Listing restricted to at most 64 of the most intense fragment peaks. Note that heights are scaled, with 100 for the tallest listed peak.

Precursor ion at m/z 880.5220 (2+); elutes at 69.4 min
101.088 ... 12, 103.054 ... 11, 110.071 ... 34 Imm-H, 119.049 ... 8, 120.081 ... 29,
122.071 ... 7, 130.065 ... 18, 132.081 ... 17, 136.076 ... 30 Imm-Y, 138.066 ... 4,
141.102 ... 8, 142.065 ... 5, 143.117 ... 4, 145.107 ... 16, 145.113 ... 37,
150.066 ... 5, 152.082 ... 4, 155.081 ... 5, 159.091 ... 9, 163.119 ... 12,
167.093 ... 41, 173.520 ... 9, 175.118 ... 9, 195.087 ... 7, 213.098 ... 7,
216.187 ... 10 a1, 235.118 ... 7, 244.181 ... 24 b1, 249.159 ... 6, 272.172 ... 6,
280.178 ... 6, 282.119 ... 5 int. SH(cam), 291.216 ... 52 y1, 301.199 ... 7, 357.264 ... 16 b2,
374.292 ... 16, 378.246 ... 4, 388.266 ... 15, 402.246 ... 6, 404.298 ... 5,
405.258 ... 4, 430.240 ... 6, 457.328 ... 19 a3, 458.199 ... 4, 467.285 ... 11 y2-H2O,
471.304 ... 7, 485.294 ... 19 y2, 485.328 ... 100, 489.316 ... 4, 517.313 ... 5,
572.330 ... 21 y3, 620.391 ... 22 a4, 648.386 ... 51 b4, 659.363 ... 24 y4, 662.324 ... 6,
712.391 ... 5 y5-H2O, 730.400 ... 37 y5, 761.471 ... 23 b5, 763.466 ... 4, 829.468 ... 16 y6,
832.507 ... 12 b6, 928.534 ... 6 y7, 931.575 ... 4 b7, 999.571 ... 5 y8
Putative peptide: (itraq4)-VIQYLAVVASSH(cam)K(itraq4) [probable, 90%]
Chemical formula: C75[13C]6H134N20[15N]2O21 | Precursor error: +3.3 ppm | Bonds covered: 11 of 12 | Species: Homo sapiens | Precursor neutral mass: 1759.029 Da

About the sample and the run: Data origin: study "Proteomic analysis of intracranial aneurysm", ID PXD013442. The sample material stems from Homo sapiens. Recorded for this sample: material: brain vessel tissue; groups in itraq mix: control and three intracranial aneurysm subgroups (pooled). Protein digestion was performed with trypsin. Instrument: LTQ Orbitrap (fragmentation by HCD).